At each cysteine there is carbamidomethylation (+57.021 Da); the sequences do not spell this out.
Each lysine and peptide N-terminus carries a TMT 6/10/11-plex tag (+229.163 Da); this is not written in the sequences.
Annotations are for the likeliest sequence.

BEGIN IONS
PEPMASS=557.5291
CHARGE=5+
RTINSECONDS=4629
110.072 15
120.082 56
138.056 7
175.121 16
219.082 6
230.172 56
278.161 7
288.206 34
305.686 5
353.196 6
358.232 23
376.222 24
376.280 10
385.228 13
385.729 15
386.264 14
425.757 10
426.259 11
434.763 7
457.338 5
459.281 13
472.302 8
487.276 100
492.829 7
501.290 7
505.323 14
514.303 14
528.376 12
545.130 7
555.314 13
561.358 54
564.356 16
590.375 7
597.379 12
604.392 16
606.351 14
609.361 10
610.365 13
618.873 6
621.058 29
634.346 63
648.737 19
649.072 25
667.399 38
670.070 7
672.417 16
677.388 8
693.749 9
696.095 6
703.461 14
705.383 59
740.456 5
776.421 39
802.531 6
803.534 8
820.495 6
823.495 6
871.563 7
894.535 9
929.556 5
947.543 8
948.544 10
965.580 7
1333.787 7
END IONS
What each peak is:
- 175.121: y1
- 288.206: y2
- 514.303: y4
- 871.563: y5
- 492.829: y6 2+
- 561.358: y7 2+
- 618.873: y8 2+
- 1333.787: y9
- 667.399: y9 2+
- 564.356: y10 3+
- 597.379: y11 3+
- 621.058: y12 3+
- 670.070: y13 3+
- 693.749: y14 3+
- 358.232: b1
- 487.276: b2
- 634.346: b3
- 705.383: b4
- 776.421: b5
- 610.365: y8-NH3 2+
- 459.281: a2
- 606.351: a3
- 677.388: a4
- 219.082: internal AM[Oxidation]
- 457.338: internal VK
- 528.376: internal AVK
- 820.495: internal PDHLK
- 110.072: immonium H
- 120.082: immonium F
- 230.172: cleaved tag
Top hit: QEFAAM[Oxidation]AVKPDHLKPELR
Estimated confidence: almost certain, 99%
Mods: oxidation on M6 | Molecular formula: C117[13C]12H210N29[15N]3O33S | Precursor mass error: +11.4 ppm | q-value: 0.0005 | From protein: Dihydroxy-acid dehydratase (ilvD, B8FU95) | Position in protein: 521-538 | Residues the ladder does not order: P15-E16
Probable second peptide in the scan: TSHITVVVVEK/3 at m/z 557.35, with y1 376.280, y2 505.323, b3 555.314, y3 604.392, y4 703.461, y5 802.531

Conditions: The sample under study is from Desulfitobacterium hafniense DCB-2. Recorded for this sample: strain: DCB-2; material: cells; extract: OFF-Gel peptide fraction; fraction: 09. Proteins were digested with trypsin. Mass spectrometer Orbitrap Fusion Lumos, fragmentation HCD.